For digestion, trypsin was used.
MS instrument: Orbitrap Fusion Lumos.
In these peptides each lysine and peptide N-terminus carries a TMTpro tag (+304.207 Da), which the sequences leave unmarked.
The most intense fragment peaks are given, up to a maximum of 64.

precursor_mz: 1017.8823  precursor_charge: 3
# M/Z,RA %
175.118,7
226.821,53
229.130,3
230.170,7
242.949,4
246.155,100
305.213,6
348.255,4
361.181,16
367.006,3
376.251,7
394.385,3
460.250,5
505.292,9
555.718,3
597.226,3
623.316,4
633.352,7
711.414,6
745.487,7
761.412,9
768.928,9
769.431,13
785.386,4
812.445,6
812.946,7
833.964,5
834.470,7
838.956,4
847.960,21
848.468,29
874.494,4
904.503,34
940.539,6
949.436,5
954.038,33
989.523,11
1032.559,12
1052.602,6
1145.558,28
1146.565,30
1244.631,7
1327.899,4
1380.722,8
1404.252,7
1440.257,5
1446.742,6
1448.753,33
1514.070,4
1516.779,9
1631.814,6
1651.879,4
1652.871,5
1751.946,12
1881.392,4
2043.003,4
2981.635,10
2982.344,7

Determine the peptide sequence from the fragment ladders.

The precursor at m/z 1017.8823, charge 3+, has a neutral mass of 3050.625 Da.

Stepping through the y ions from the C-terminus, beginning from water plus a proton (19.018):
y1 175.118: +156.100 = R
y2 246.155: +71.037 = A
y3 361.181: +115.026 = a mass that would fit D
y4 460.250: +99.069 = V
y5 623.316: +163.066 = Y
y7 949.436: +326.120 = a mass that would fit Y + Y
y9 1145.558: +196.122 = a gap consistent with P + V
y10 1244.631: +99.073 = V
From the last y ion to the whole peptide (MH+): 1807.00 = unidentified residues

The b series goes from the N-terminus, and its starting value is a proton (1.007):
b1 376.251: +375.244 = A with the terminal +304.21
b2 505.292: +129.041 = E
b3 633.352: +128.060 = Q
b4 761.412: +128.060 = Q
b5 874.494: +113.082 = L/I
b6 989.523: +115.029 = D

The complement of y 1244.631 lies 818.49 from b 989.523: unidentified residues

So far the sequence reads AEQQLD(818.49 Da)V(196.122 Da)(326.120 Da)YV(115.026 Da)AR, with masses in place of the unread parts. L is written for L/I.

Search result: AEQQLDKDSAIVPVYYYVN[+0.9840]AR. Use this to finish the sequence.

K[+304.2071]DSAI accounts for the 818.49 gap (calc. 818.482).
PV accounts for the 196.122 gap (calc. 196.121).
YY accounts for the 326.120 gap (calc. 326.127).
N[+0.9840] accounts for the 115.026 gap (calc. 115.027).
The whole peptide comes to 3050.621 Da, against 3050.625 measured.

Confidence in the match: very strong
Fragment annotation:
| m/z | ion |
|---|---|
| 175.118 | y(1) |
| 229.130 | y(2)-NH3 |
| 246.155 | y(2) |
| 305.213 | whole tag |
| 348.255 | a(1) |
| 361.181 | y(3) |
| 376.251 | b(1) |
| 460.250 | y(4) |
| 505.292 | b(2) |
| 623.316 | y(5) |
| 633.352 | b(3) |
| 711.414 | b(7) 2+ |
| 761.412 | b(4) |
| 768.928 | b(8) 2+ |
| 769.431 | b(8) 2+ isotope |
| 785.386 | PVYYYV internal |
| 812.445 | b(9) 2+ |
| 812.946 | b(9) 2+ isotope |
| 838.956 | b(10)-H2O 2+ |
| 847.960 | b(10) 2+ |
| 848.468 | b(10) 2+ isotope |
| 874.494 | b(5) |
| 904.503 | b(11) 2+ |
| 949.436 | y(7) |
| 954.038 | b(12) 2+ |
| 989.523 | b(6) |
| 1145.558 | y(9) |
| 1146.565 | y(9) isotope |
| 1244.631 | y(10) |